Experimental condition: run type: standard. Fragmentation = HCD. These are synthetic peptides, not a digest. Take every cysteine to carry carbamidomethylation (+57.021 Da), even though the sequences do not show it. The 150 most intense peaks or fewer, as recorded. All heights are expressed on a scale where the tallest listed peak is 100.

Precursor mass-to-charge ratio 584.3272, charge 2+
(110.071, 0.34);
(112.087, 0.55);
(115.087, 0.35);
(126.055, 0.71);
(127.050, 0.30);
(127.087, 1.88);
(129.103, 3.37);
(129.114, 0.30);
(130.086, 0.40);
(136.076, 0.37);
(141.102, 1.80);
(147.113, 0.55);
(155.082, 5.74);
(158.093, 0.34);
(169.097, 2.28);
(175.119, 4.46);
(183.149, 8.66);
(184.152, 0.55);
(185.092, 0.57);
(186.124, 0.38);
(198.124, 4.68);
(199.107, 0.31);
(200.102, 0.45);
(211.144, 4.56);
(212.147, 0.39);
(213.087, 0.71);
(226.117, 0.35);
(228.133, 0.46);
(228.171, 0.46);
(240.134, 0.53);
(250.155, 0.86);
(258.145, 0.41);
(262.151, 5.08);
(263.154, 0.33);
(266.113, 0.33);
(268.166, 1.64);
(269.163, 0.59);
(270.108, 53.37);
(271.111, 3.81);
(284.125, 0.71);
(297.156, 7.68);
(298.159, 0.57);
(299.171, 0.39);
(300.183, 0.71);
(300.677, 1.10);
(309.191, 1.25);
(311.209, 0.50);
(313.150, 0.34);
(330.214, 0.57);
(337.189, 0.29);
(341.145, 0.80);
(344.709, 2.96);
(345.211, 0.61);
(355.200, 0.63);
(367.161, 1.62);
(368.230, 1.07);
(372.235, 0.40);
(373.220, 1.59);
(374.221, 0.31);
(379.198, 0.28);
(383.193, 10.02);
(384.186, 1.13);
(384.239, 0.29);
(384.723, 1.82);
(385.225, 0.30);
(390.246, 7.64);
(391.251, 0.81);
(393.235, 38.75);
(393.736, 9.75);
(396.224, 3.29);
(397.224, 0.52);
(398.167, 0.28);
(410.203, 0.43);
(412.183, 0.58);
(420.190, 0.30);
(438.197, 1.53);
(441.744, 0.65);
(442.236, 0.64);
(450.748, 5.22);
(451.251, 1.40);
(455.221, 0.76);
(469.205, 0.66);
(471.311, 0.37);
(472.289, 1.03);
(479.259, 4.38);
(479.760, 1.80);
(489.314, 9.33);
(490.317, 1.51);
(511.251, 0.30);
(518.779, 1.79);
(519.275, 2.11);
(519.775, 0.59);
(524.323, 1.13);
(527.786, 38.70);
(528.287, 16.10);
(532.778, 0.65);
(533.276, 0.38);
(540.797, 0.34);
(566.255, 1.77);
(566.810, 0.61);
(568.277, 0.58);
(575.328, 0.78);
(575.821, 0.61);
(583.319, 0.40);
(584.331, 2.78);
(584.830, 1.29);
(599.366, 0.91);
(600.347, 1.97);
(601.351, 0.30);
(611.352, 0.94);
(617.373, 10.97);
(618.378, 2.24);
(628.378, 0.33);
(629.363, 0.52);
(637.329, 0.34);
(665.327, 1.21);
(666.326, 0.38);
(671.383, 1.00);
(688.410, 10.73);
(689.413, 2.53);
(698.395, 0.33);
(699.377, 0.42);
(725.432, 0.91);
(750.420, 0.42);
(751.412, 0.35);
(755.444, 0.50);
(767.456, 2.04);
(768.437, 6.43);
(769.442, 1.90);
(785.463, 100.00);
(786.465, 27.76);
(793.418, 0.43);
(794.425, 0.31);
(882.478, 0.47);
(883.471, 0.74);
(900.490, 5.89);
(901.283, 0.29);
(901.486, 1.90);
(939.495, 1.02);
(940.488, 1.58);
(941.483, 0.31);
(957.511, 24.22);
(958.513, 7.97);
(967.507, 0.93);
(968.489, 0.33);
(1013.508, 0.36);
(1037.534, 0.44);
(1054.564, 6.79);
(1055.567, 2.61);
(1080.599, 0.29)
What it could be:
1. LPGDPAQVKSR: 99%
PTMs: none | Elemental formula: C50H86N16O16 | Observed mass: 1166.640 Da | Order not shown by the fragments: none
Peak assignments: y1 (175.12), y2 (262.15), y3 (390.25), y4 (489.31), y5 (617.37), y5(2+) (309.19), y6 (688.41), y6(2+) (344.71), y7 (785.46), y7(2+) (393.24), y8 (900.49), y8(2+) (450.75), y9 (957.51), y9(2+) (479.26), y10 (1054.56), y10(2+) (527.79), b2 (211.14), b3 (268.17), b4 (383.19), y1-NH3 (158.09), y3-H2O (372.24), y3-NH3 (373.22), y4-NH3 (472.29), y5-H2O (599.37), y5-NH3 (600.35), y5-H2O(2+) (300.18), y5-NH3(2+) (300.68), y6-NH3 (671.38), y7-H2O (767.46), y7-NH3 (768.44), y7-NH3(2+) (384.72), y8-H2O (882.48), y8-NH3 (883.47), y8-H2O(2+) (441.74), y8-NH3(2+) (442.24), y9-H2O (939.50), y9-NH3 (940.49), y10-NH3 (1037.53), y10-H2O(2+) (518.78), y10-NH3(2+) (519.28), b3-H2O (250.16), a2 (183.15), a4 (355.20), parent-H2O(2+) (575.33), parent(2+) (584.33), internal PG-CO (127.09), internal PA-CO (141.10), internal PG (155.08), internal PA (169.10), internal DP-CO (185.09), internal AQ (200.10), internal DP (213.09), internal QV (228.13), internal VK (228.17), internal PGD (270.11), internal DPA (284.13), internal PAQ (297.16), internal AQV (299.17), internal GDPA (341.15), internal PGDP (367.16), internal PAQV (396.22), internal DPAQ (412.18), internal PGDPA (438.20), internal PAQVK (524.32), internal PGDPAQ (566.26), internal PAQVKS (611.35), imm R-NH3 (112.09), imm R (129.11), a2 13C (184.15), b2 13C (212.15), y2 13C (263.15), internal PGD 13C (271.11), internal PAQ 13C (298.16), y6(2+) 13C (345.21), y3-NH3 13C (374.22), y7-NH3(2+) 13C (385.23), y3 13C (391.25), y7(2+) 13C (393.74), internal PAQV 13C (397.22), y8(2+) 13C (451.25), y9(2+) 13C (479.76), y4 13C (490.32), y10-NH3(2+) 13C (519.78), y10(2+) 13C (528.29), parent(2+) 13C (584.83), y5-NH3 13C (601.35), y5 13C (618.38), y6 13C (689.41), y7-NH3 13C (769.44), y7 13C (786.47), y8 13C (901.49), y9-NH3 13C (941.48), y9 13C (958.51), y10 13C (1055.57)